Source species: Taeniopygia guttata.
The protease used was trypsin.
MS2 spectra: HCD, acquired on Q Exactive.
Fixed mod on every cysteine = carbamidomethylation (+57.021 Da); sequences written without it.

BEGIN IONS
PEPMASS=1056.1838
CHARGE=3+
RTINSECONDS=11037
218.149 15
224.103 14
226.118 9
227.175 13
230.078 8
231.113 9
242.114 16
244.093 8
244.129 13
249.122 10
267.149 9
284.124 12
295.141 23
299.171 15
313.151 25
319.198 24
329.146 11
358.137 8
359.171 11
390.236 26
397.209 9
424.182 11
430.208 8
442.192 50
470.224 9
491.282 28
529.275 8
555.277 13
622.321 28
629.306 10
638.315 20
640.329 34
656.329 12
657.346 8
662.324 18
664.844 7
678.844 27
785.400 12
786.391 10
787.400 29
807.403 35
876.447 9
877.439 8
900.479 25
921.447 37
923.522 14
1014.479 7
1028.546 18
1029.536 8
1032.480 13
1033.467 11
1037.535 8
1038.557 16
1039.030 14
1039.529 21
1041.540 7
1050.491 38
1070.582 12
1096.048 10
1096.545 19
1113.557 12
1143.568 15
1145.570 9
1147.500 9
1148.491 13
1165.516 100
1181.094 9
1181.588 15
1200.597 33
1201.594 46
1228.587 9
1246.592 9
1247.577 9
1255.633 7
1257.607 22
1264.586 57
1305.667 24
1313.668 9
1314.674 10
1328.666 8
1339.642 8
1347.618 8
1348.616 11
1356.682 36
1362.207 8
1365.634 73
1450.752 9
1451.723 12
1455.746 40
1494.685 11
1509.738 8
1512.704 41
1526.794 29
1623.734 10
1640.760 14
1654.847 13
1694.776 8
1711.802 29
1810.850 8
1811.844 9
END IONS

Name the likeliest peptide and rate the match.
KDPEGLFLQDNVVAQFTVDENGQMTATAK - near certain, 99%

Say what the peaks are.
218.149 = y2, 226.118 = b2-18, 230.078 = int(DN), 231.113 = int(FT-18), 244.093 = int(QD), 244.129 = b2, 249.122 = int(FT), 284.124 = int(PEG), 299.171 = int(VAQ), 319.198 = y3, 329.146 = int(DNV), 358.137 = int(QDN), 390.236 = y4, 397.209 = int(PEGL), 470.224 = b4, 491.282 = y5, 622.321 = y6, 629.306 = b11^2, 640.329 = b6, 678.844 = b12^2, 787.400 = b7, 807.403 = y8, 900.479 = b8, 921.447 = y9, 1028.546 = b9, 1032.480 = y10-18, 1033.467 = y10-17, 1050.491 = y10, 1143.568 = b10, 1147.500 = y11-18, 1148.491 = y11-17, 1165.516 = y11, 1257.607 = b11, 1264.586 = y12, 1339.642 = b12-17, 1347.618 = y13-18, 1348.616 = y13-17, 1356.682 = b12, 1365.634 = y13, 1455.746 = b13, 1494.685 = y14-18, 1512.704 = y14, 1526.794 = b14, 1623.734 = y15-17, 1640.760 = y15, 1654.847 = b15, 1694.776 = y16-17, 1711.802 = y16, 1810.850 = y17, 1811.844 = y17 13C